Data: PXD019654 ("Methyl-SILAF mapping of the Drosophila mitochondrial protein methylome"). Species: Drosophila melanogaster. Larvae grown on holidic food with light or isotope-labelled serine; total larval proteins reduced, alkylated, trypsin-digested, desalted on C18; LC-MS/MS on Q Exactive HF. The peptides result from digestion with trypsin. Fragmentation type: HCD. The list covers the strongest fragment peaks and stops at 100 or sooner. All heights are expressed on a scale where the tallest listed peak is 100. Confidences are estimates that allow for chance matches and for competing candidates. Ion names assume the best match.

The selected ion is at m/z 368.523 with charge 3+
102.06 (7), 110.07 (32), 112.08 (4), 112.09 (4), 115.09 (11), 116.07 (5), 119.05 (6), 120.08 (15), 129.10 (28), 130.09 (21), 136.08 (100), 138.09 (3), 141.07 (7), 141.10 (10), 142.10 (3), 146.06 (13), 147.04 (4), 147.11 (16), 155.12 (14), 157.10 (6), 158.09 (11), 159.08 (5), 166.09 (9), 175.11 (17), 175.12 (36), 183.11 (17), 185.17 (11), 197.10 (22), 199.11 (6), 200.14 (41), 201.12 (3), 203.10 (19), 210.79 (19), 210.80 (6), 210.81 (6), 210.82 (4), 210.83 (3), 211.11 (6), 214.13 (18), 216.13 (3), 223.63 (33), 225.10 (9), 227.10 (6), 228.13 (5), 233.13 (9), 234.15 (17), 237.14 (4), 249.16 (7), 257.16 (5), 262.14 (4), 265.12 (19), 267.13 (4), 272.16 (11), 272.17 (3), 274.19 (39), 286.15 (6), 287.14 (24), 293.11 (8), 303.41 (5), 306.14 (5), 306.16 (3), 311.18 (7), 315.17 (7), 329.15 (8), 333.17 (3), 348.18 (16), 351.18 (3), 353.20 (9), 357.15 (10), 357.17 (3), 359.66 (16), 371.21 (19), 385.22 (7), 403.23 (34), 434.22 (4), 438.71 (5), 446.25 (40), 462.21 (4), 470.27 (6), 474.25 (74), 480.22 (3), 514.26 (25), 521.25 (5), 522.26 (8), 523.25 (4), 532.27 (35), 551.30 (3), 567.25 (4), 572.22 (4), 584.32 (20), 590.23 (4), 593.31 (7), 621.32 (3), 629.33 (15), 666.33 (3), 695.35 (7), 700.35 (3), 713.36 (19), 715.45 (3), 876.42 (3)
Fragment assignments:
immonium E	102.06
immonium H	110.07
y1-H2O	129.10
y1-NH3	130.09
immonium Y	136.08
y1	147.11
a2	200.14
b2-NH3	211.11
y2-H2O	216.13
b2	228.13
y2	234.15
y6-H2O 2+	348.18
int. NVH	351.18
y3-H2O	353.20
y3	371.21
y7 2+	438.71
y4	470.27
int. ENVH	480.22
y5	584.32
y6-H2O	695.35
y6	713.36
y7	876.42
Shortlist:
1) NLYENVHSK [0.99]
Modified residues: none
Molecular formula: C48H74N14O16
Calculated mass: 1102.5407 Da
Share of listed intensity explained: 31%
Bonds covered: 7 of 8
Source protein: Persulfide dioxygenase ETHE1, mitochondrial (CG30022;CG30023, Q86PD3)
Species: Drosophila melanogaster
Precursor neutral mass: 1102.547 Da
Order taken from the database: N1-L2